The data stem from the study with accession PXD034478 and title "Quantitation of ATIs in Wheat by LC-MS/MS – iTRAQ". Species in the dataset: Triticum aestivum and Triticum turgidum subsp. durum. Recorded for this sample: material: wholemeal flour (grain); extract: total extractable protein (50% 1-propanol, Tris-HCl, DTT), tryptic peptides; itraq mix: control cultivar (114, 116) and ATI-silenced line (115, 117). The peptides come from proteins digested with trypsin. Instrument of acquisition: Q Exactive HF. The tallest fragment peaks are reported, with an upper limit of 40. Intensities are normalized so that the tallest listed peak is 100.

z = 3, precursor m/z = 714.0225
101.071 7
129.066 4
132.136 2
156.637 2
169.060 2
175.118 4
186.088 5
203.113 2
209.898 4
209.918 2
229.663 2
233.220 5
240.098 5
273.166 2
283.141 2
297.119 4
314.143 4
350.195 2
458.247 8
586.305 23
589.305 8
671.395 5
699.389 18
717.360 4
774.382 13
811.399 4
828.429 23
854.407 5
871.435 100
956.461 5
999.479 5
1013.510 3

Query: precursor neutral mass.
Multiplying (m/z − 1.00728) by 3 gives a neutral mass of 2139.046 Da.

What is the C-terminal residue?
It is arginine (R).

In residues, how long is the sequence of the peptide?
Its length is 18 residues.

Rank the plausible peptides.
[+144.1021]-QGQQLEQGQQPGQGQQTR
Conf.: 99%
Close rivals: none in contention

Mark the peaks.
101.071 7 imm. Q
129.066 4 n/a
132.136 2 n/a
156.637 2 n/a
169.060 2 n/a
175.118 4 y1+
186.088 5 int. GQ
203.113 2 n/a
209.898 4 n/a
209.918 2 n/a
229.663 2 n/a
233.220 5 n/a
240.098 5 n/a
273.166 2 b1+
283.141 2 int. QPG
297.119 4 n/a
314.143 4 int. GQQ
350.195 2 n/a
458.247 8 b3+
586.305 23 b4+
589.305 8 y5+
671.395 5 a5+
699.389 18 b5+
717.360 4 y6+
774.382 13 y7+
811.399 4 b6-NH3+
828.429 23 b6+
854.407 5 y8-NH3+
871.435 100 y8+
956.461 5 n/a
999.479 5 n/a
1013.510 3 b8+

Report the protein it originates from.
High molecular weight glutenin (Glu-B1, A0A2L1K3K6, Triticum turgidum), residues 448 to 465 (not unique: other genes encoding it, 7).

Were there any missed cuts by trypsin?
Count: 0.

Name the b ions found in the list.
b1, b3, b4, b5, b6 and b8.

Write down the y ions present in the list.
y1, y5, y6, y7 and y8.